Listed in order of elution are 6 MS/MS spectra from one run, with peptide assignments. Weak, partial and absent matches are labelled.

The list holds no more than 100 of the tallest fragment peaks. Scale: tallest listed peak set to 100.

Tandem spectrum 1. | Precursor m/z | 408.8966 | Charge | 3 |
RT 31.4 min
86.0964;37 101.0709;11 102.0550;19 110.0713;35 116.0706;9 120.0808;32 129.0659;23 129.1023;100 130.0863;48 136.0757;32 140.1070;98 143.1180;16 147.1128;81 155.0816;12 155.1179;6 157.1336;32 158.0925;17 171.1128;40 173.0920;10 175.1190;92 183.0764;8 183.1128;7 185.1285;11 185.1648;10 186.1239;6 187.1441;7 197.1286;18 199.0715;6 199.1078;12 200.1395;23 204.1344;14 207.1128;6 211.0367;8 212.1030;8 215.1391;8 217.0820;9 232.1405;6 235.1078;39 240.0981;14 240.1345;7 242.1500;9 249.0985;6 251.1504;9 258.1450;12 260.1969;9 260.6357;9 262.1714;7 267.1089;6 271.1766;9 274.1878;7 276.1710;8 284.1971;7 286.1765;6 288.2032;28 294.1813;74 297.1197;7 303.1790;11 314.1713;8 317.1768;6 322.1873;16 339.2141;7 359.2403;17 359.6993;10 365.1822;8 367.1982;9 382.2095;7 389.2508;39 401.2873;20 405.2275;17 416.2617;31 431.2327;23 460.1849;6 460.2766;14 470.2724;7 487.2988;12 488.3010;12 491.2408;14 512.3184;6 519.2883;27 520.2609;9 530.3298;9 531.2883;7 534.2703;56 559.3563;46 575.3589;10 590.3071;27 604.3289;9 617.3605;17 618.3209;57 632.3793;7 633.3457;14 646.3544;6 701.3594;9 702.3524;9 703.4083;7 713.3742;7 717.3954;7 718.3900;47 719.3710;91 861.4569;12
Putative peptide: ALHK(prop)QMK(prop)EK - 0.90
Molecular formula: C54H93N15O15S; Error: -1.4 ppm; Backbone bonds with an ion: 5 of 8; Protein match: Cullin-associated NEDD8-dissociated protein 1 (CAND1, Q86VP6)
Labelled peaks: y1-H2O 129.1023; y5 719.3710; y1 147.1128; y1-NH3 130.0863; L/I immonium 86.0964; H immonium 110.0713; a2 157.1336; E immonium 102.0550; b3 322.1873; y3 460.2766; b4-H2O 488.3010; y2-H2O 258.1450; Q immonium 101.0709; b2 185.1285; y5-H2O 701.3594; y5-NH3 702.3524

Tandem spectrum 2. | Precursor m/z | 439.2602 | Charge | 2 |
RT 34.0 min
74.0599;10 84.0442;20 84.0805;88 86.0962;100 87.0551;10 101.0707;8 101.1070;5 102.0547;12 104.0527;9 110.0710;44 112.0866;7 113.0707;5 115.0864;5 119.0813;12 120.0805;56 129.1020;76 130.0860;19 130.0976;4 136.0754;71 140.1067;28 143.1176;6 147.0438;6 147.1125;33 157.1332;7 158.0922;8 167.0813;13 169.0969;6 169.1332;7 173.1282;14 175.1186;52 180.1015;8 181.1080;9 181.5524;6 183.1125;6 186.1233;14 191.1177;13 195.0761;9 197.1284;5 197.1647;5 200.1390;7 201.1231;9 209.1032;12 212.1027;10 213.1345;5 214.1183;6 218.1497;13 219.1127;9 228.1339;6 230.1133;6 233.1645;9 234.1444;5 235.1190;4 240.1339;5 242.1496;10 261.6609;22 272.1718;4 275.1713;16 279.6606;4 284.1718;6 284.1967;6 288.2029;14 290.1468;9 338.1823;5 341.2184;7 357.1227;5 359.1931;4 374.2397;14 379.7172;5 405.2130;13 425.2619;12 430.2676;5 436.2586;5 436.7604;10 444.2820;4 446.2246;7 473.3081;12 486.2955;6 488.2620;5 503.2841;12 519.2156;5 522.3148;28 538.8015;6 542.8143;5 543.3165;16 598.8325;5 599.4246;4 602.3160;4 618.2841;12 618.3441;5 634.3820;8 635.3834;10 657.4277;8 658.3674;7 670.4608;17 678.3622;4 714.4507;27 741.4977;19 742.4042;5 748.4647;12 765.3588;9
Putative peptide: YGK(prop)VVGAK - 0.75
Labelled peaks: K-NH3 immonium 84.0805; y1-H2O 129.1020; Y immonium 136.0754; y1 147.1125; y7 714.4507; y1-NH3 130.0860; y3 275.1713; y4 374.2397; b3 405.2130; y2 218.1497; y5 473.3081; y2-NH3 201.1231; y6 657.4277; y2-H2O 200.1390; K immonium 101.1070

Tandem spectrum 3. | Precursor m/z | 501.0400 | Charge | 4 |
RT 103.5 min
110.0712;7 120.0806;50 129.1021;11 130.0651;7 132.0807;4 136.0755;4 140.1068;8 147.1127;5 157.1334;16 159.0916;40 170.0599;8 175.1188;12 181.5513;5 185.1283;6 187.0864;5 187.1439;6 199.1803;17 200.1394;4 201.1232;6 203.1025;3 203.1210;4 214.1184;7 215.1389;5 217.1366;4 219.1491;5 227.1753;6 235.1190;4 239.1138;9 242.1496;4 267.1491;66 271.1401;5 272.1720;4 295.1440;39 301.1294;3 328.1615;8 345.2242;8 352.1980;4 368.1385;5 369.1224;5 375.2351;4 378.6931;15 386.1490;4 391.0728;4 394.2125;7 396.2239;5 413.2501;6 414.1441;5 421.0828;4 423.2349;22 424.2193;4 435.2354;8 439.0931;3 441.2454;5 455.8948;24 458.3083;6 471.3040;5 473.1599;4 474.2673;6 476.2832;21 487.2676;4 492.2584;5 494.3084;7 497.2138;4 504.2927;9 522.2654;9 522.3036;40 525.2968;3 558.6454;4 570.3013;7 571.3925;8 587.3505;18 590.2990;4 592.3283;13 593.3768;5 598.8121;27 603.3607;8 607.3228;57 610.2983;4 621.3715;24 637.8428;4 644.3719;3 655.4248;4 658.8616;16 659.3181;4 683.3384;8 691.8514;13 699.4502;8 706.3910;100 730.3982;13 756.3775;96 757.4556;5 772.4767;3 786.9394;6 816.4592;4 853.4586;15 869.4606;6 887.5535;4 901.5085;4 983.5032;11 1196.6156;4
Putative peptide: LLTTIGKDLDFEK(prop)AKPR - 0.35
Labelled peaks: F immonium 120.0806; a2 199.1803; y15³⁺ 592.3283; y12²⁺ 730.3982; y1 175.1188; b2 227.1753; y13²⁺ 786.9394; y4 471.3040; y5³⁺ 219.1491; y5 655.4248; y2 272.1720; y10²⁺ 637.8428; y12³⁺ 487.2676; y14³⁺ 558.6454

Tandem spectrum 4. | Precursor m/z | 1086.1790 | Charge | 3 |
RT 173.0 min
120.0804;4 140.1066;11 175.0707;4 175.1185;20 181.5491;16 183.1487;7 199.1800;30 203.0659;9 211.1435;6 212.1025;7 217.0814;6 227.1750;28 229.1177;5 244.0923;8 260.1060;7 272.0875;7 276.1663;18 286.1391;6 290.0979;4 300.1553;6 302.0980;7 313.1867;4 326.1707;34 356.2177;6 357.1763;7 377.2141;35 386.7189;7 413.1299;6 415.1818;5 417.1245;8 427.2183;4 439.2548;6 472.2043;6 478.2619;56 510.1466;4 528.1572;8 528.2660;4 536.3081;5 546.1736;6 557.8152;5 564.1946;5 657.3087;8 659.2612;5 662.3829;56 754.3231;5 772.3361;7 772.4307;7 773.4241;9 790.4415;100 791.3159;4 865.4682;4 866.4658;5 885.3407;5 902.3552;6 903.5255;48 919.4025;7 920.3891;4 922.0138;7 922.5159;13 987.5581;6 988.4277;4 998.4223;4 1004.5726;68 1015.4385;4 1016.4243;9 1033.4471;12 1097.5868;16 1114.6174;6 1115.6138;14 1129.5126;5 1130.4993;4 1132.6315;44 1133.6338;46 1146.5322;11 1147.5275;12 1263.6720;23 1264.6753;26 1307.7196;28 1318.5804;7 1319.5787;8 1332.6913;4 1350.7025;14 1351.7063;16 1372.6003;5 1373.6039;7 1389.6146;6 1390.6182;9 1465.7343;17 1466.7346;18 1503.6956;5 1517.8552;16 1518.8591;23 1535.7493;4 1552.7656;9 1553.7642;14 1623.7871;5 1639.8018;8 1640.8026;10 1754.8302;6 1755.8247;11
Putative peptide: LLEDGEDFNLGDALDSSNSMQTIQK(cam)TTTR - 0.70
Labelled peaks: y4 478.2619; y9 1133.6338; y3 377.2141; a2 199.1800; b2 227.1750; y10 1264.6753; y1 175.1185; y2 276.1663; y12 M+1 1466.7346; y12 1465.7343; y11 1351.7063; y9-H2O 1115.6138; y13 M+1 1553.7642; b9 1033.4471; b10 M+1 1147.5275; b10 1146.5322; y15 M+1 1755.8247; y14 M+1 1640.8026; b13 M+1 1390.6182; y13 1552.7656; y6-H2O 773.4241; b9-NH3 1016.4243; y14 1639.8018; b12 M+1 1319.5787; int. GDA 244.0923; b6 657.3087; int. DGED 417.1245; b12 1318.5804; b7 772.3361; b13-NH3 M+1 1373.6039; int. EDG 302.0980; int. DSS-H2O 272.0875; int. LGDA 357.1763; b8 919.4025; y15 1754.8302; int. DAL 300.1553; b3 356.2177; int. LGD 286.1391; b13 1389.6146; y8-H2O 987.5581; b10-NH3 1129.5126; b13-NH3 1372.6003; int. LEDG 415.1818; b7-H2O 754.3231; y13-NH3 1535.7493; F immonium 120.0804; int. DSS 290.0979; b5 528.2660; b9-H2O 1015.4385

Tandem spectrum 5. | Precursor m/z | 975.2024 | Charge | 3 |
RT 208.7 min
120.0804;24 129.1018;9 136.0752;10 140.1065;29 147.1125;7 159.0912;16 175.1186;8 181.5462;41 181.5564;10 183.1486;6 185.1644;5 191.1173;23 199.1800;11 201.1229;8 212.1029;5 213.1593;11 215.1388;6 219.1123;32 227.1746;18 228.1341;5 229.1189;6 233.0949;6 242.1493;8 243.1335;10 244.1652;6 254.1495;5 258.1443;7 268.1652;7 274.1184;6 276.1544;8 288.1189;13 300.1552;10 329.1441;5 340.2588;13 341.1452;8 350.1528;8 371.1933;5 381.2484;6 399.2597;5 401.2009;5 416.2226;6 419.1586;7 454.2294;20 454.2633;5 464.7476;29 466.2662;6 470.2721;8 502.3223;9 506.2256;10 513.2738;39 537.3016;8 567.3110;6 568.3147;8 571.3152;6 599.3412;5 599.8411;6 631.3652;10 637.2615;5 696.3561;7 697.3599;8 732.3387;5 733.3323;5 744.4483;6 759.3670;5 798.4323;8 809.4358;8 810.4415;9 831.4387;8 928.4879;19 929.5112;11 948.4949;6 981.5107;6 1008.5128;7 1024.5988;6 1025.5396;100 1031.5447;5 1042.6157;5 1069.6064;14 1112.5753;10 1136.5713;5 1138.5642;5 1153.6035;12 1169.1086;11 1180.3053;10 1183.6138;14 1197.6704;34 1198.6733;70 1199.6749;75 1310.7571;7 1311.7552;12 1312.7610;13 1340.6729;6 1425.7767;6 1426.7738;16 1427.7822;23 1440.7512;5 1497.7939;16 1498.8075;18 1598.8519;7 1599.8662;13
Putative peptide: STASALTK(prop)LLTK(prop)GLSWQPPPYTPTPR - 0.40
Labelled peaks: y9 1025.5396; y9²⁺ 513.2738; y8²⁺ 464.7476; y8 928.4879; W immonium 159.0912; y10 1153.6035; int. TPT 300.1552; Y immonium 136.0752; y7 831.4387; y4 470.2721; b8-H2O 798.4323; y1 175.1186; b12-NH3 1310.7571; int. GLS 258.1443; y9-NH3 1008.5128; b10-H2O 1024.5988; int. LTK(prop)-H2O 381.2484; y7²⁺ 416.2226; y5 571.3152; y10-NH3 1136.5713; b10 1042.6157; int. LTK(prop) 399.2597; b4-H2O 329.1441

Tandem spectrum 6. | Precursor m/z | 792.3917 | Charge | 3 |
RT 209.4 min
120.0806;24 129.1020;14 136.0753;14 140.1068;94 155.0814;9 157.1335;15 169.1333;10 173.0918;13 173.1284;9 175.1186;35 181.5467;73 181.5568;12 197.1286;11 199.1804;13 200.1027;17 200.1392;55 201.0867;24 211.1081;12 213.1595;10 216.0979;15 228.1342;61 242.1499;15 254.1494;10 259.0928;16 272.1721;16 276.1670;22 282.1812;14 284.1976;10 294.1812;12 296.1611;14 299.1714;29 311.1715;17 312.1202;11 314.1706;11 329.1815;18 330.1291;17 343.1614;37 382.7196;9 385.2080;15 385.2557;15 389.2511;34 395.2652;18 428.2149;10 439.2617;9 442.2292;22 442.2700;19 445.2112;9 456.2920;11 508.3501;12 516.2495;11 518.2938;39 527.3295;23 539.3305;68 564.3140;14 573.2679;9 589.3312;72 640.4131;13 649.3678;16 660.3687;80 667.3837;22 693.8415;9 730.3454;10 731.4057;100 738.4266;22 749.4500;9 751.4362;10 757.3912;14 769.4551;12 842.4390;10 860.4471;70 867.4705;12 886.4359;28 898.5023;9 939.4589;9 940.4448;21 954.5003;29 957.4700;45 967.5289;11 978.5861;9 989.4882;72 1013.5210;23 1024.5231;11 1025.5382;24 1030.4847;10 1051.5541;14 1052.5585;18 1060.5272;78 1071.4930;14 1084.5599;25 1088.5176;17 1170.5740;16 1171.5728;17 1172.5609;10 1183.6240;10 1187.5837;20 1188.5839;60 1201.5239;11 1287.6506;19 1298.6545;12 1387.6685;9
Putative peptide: NLDVMK(prop)EAMVQAEEAAAEITR - 0.90
Molecular formula: C99H167N27O36S2; Error: +1.0 ppm; Backbone bonds with an ion: 19 of 20; Protein match: Nucleolar protein 56 (NOP56, O00567)
Labelled peaks: y7 731.4057; y6 660.3687; y10 1060.5272; y5 589.3312; y9 989.4882; y8 860.4471; b2 228.1342; y11 1188.5839; a2 200.1392; b8 957.4700; y4 518.2938; b3 343.1614; y1 175.1186; y3 389.2511; int. VQA 299.1714; b7 886.4359; int. EA 201.0867; b4 442.2292; y2 276.1670; b8-NH3 940.4448; b10 1187.5837; y12 1287.6506; int. QA 200.1027; int. AEE 330.1291; b9 1088.5176; int. EE 259.0928; int. K(prop)EA 385.2080; b6 757.3912; int. K(prop)E-H2O 296.1611; b9-NH3 1071.4930; int. EA-CO 173.0918; b2-NH3 211.1081; int. MK(prop)EA 516.2495; int. AEE-H2O 312.1202; int. K(prop)E 314.1706; int. VQAE 428.2149; y8-H2O 842.4390; b5 573.2679; b12²⁺ 693.8415; int. MK(prop)E 445.2112; b8-H2O 939.4589

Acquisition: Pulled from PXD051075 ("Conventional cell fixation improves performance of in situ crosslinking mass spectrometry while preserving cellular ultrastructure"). The study's record names Escherichia coli and Homo sapiens. Conditions of this sample: strain: A549; material: cells; treatment: 4% formaldehyde fixation; dose: 1 mM labeling reagent; time: 30 min labeling; medium: Ham's F-12K with 10% FBS. The digesting enzyme was trypsin. Instrument: Orbitrap Eclipse; fragmentation: HCD.